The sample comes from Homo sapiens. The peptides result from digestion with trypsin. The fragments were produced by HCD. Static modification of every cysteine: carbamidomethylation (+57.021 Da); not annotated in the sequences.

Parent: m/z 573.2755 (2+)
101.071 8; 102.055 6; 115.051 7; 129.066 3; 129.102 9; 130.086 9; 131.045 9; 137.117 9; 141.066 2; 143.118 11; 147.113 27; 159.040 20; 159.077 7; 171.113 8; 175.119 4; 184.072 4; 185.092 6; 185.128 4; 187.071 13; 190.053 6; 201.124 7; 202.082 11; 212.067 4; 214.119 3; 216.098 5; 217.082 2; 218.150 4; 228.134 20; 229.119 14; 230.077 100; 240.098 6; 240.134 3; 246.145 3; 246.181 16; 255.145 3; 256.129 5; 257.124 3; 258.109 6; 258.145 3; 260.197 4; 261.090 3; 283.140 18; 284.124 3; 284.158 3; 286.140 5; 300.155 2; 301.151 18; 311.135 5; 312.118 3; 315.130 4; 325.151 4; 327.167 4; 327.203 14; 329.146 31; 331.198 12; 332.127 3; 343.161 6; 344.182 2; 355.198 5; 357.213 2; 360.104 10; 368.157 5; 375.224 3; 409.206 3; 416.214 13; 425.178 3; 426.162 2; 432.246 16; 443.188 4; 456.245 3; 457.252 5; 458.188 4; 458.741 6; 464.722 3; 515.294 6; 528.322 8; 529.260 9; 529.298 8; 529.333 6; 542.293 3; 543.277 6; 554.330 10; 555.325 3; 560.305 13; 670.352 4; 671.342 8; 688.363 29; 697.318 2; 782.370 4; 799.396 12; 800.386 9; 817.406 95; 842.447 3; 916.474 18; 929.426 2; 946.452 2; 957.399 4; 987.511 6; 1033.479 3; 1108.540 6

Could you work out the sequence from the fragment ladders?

The precursor ion at m/z 573.2755 carries charge 2+, so its neutral mass is 1144.536 Da.

y series, C-terminal end first, starting from the mass of water plus a proton (19.018):
y1 147.113: +128.095 = K
y2 246.181: +99.068 = V
y3 375.224: +129.043 = E
y4 432.246: +57.022 = G
y5 560.305: +128.059 = Q
y6 688.363: +128.058 = Q
y7 817.406: +129.043 = E
y8 916.474: +99.068 = V
y9 987.511: +71.037 = A
From: last y ion; to: whole peptide (MH+); difference: 158.03 = D with the terminal +43.01

In the b series, reading runs from the N-terminus and begins at a proton (1.007):
b1 159.040: +158.033 = D with the terminal +43.01
b2 230.077: +71.037 = A
b3 329.146: +99.069 = V
b4 458.188: +129.042 = E

The spectrum matches [+43.0058]-DAVEQQGEVK, whose calculated mass is 1144.536 Da.

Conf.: near certain, 99%
Fragment ions:
101.07: Q immonium
102.06: E immonium
129.10: y(1)-H2O
130.09: y(1)-NH3
131.05: a(1)
143.12: internal AV-CO
147.11: y(1)
159.04: b(1)
159.08: internal GE-CO
171.11: internal AV
187.07: internal GE
201.12: internal VE-CO
202.08: a(2)
212.07: b(2)-H2O
229.12: internal VE
230.08: b(2)
240.10: internal EQ-H2O
246.18: y(2)
257.12: internal QQ
258.11: internal EQ
286.14: internal GEV
300.16: internal AVE
301.15: a(3)
311.14: b(3)-H2O
315.13: internal QGE
329.15: b(3)
357.21: y(3)-H2O
375.22: y(3)
409.21: y(7)^2
432.25: y(4)
443.19: internal EQQG
458.19: b(4)
458.74: y(8)^2
542.29: y(5)-H2O
543.28: y(5)-NH3
560.31: y(5)
670.35: y(6)-H2O
671.34: y(6)-NH3
688.36: y(6)
799.40: y(7)-H2O
800.39: y(7)-NH3
817.41: y(7)
916.47: y(8)
987.51: y(9)